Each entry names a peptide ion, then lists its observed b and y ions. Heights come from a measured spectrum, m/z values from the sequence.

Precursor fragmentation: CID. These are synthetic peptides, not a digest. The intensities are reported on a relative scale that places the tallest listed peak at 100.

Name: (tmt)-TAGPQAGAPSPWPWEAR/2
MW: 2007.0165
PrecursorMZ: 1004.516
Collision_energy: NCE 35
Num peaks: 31
331.2179 9 b1
375.1987 2 y3
402.2550 13 b2
459.2765 15 b3
556.3292 1 b4
561.2780 2 y4
598.7960 3 y10++
658.3307 37 y5
684.3878 25 b5
755.4249 25 b6
775.3810 2 y14++
812.4464 35 b7
839.4102 2 y16++
844.4100 4 y6
883.4835 72 b8
941.4628 32 y7
980.5363 2 b9
1028.4949 6 y8
1067.5682 22 b10
1125.5476 100 y9
1196.5847 15 y10
1253.6062 48 y11
1324.6433 22 y12
1350.7003 32 b12
1452.7019 2 y13
1549.7546 20 y14
1606.7761 24 y15
1633.8324 2 b14
1677.8132 17 y16
1762.8750 8 b15
1833.9121 6 b16

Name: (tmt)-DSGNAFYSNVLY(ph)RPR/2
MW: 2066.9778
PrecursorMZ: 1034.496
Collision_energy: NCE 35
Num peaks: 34
345.1971 30 b1
428.2728 3 y3
432.2292 3 b2
489.2506 3 b3
603.2936 10 b4
624.3003 1 y9++
671.3025 14 y4
674.3307 14 b5
697.8345 2 y10++
733.3530 3 y11++
784.3865 16 y5
790.3745 5 y12++
818.8852 2 y13++
821.3991 21 b6
862.4012 100 y14++
883.4550 7 y6
898.9139 11 b13++
947.4403 12 b14++
984.4624 72 b7
997.4979 12 y7
1071.4945 5 b8
1084.5299 14 y8
1185.5374 8 b9
1247.5933 16 y9
1284.6058 14 b10
1394.6616 10 y10
1397.6898 13 b11
1465.6987 6 y11
1579.7417 3 y12
1636.7632 2 y13
1640.7195 2 b12
1723.7952 36 y14
1796.8207 5 b13
1893.8734 2 b14

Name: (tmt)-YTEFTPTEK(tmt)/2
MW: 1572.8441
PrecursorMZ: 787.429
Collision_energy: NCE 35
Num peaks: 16
376.2757 37 y1
393.2336 20 b1
476.2711 1 y6++
494.2812 11 b2
505.3183 13 y2
606.3660 5 y3
623.3238 45 b3
703.4188 100 y4
770.3922 37 b4
804.4664 30 y5
871.4399 56 b5
951.5349 43 y6
1069.5403 10 b7
1080.5775 14 y7
1181.6251 35 y8
1198.5829 27 b8

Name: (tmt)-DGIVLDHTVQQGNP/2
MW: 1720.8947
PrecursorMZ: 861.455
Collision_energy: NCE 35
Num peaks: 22
345.1971 3 b1
490.2741 1 b7++
515.3027 3 b3
540.7980 3 b8++
543.2521 2 y5
590.3322 2 b9++
614.3711 5 b4
654.3615 9 b10++
718.3907 26 b11++
727.4551 6 b5
746.9015 19 b12++
803.9230 100 b13++
842.4821 12 b6
880.4272 5 y8
979.5410 8 b7
995.4541 2 y9
1080.5887 5 b8
1108.5382 2 y10
1179.6571 13 b9
1207.6066 1 y11
1307.7157 7 b10
1377.7122 2 y13

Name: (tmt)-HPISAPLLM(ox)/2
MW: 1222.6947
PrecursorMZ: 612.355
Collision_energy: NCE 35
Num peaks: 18
279.1373 17 y2
367.2291 9 b1
368.2212 4 b5++
392.2214 1 y3
416.7476 8 b6++
464.2819 3 b2
473.2896 85 b7++
489.2741 82 y4
529.8316 100 b8++
560.3112 11 y5
577.3660 17 b3
647.3433 7 y6
664.3979 11 b4
735.4351 85 b5
832.4879 2 b6
857.4801 9 y8
945.5719 30 b7
1058.6560 29 b8

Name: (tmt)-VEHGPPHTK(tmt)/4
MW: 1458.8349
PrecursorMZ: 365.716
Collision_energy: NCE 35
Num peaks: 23
239.1653 15 y2++
270.1675 2 y5+++
289.1746 13 y6+++
298.1737 94 b3++
307.6948 5 y3++
326.6844 64 b4++
329.2386 93 b1
334.8609 20 y7+++
356.2212 10 y4++
375.2108 20 b5++
376.2757 27 y1
377.8751 3 y8+++
404.7476 29 y5++
423.7372 100 b6++
433.2583 62 y6++
458.2812 66 b2
477.3234 30 y2
492.2667 30 b7++
501.7878 2 y7++
595.3401 4 b3
614.3823 1 y3
652.3616 3 b4
711.4351 2 y4

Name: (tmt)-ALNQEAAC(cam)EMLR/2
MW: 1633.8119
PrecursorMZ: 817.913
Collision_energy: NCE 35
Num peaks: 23
288.2030 3 y2
301.2073 34 b1
414.2914 28 b2
419.2435 26 y3
490.2204 2 y8++
528.3343 26 b3
548.2861 8 y4
656.3929 33 b4
667.8132 1 y11++
708.3168 17 y5
779.3539 25 y6
785.4355 100 b5
850.3910 69 y7
856.4726 40 b6
927.5097 50 b7
979.4336 35 y8
1087.5404 14 b8
1107.4922 27 y9
1216.5830 42 b9
1221.5350 56 y10
1334.6191 47 y11
1347.6234 22 b10
1460.7075 24 b11

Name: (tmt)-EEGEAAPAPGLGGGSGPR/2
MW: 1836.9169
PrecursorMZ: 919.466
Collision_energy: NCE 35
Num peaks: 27
359.2128 9 b1
473.2467 1 y5
488.2554 14 b2
530.2681 2 y6
545.2769 7 b3
587.2896 6 y7
647.3309 2 y15++
674.3195 38 b4
700.3737 2 y8
745.3566 51 b5
757.3951 3 y9
816.3937 72 b6
854.4479 40 y10
925.4850 3 y11
984.4836 25 b8
1022.5378 100 y12
1093.5748 27 y13
1138.5577 2 b10
1164.6119 28 y14
1251.6418 3 b11
1293.6545 3 y15
1308.6633 1 b12
1350.6760 18 y16
1365.6848 1 b13
1479.7186 9 y17
1509.7383 1 b15
1663.8125 1 b17

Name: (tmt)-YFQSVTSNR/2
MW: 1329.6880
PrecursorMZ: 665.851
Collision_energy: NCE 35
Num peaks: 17
288.6586 1 y5++
289.1619 4 y2
376.1939 7 y3
393.2336 57 b1
396.2039 1 y7++
469.7382 5 y8++
477.2416 18 y4
540.3019 39 b2
576.3100 13 y5
668.3605 32 b3
755.3926 50 b4
791.4006 35 y7
854.4610 59 b5
938.4690 100 y8
955.5087 39 b6
1042.5406 11 b7
1156.5836 30 b8

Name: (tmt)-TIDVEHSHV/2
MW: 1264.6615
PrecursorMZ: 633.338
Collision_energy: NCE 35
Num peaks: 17
255.1452 28 y2
331.2179 2 b1
342.1772 21 y3
444.3019 4 b2
462.7531 16 b6++
479.2361 19 y4
506.2691 27 b7++
559.3289 76 b3
574.7985 100 b8++
608.2787 8 y5
658.3973 10 b4
707.3471 41 y6
787.4399 50 b5
822.3741 2 y7
924.4988 52 b6
935.4581 3 y8
1011.5308 56 b7

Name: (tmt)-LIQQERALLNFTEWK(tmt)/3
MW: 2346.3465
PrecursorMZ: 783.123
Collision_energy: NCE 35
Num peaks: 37
343.2543 24 b1
376.2757 36 y1
456.3383 18 b2
499.3032 20 b6++
527.2820 4 y6++
534.8218 9 b7++
562.3550 85 y2
583.8240 2 y7++
584.3969 15 b3
591.3638 15 b8++
647.9059 31 b9++
675.8846 4 y9++
691.3976 33 y3
704.9273 44 b10++
712.4555 16 b4
753.9351 31 y10++
792.4453 35 y4
818.4564 9 y11++
828.9854 18 b12++
841.4981 25 b5
882.4857 11 y12++
893.5067 51 b13++
939.5137 24 y5
946.5150 31 y13++
986.5463 20 b14++
997.5992 2 b6
1003.0571 100 y14++
1053.5566 25 y6
1068.6364 4 b7
1166.6407 13 y7
1181.7203 5 b8
1279.7247 5 y8
1294.8044 5 b9
1350.7620 7 y9
1408.8474 13 b10
1555.9158 2 b11
1786.0061 5 b13

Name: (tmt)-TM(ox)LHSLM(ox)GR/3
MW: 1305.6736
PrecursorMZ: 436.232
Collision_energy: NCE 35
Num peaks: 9
358.6790 2 y6++
364.7018 8 b4++
379.1758 2 y3
415.2211 100 y7++
478.2533 1 b2
492.2599 2 y4
538.2775 1 b7++
579.2919 9 y5
591.3373 4 b3

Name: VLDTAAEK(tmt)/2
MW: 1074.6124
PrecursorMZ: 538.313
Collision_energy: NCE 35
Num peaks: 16
213.1598 6 b2
324.1999 1 y4++
328.1867 10 b3
374.7238 2 y5++
376.2757 54 y1
429.2344 13 b4
432.2372 12 y6++
488.7793 5 y7++
500.2715 61 b5
505.3183 63 y2
571.3086 31 b6
576.3555 100 y3
647.3926 21 y4
700.3512 28 b7
748.4402 11 y5
863.4672 19 y6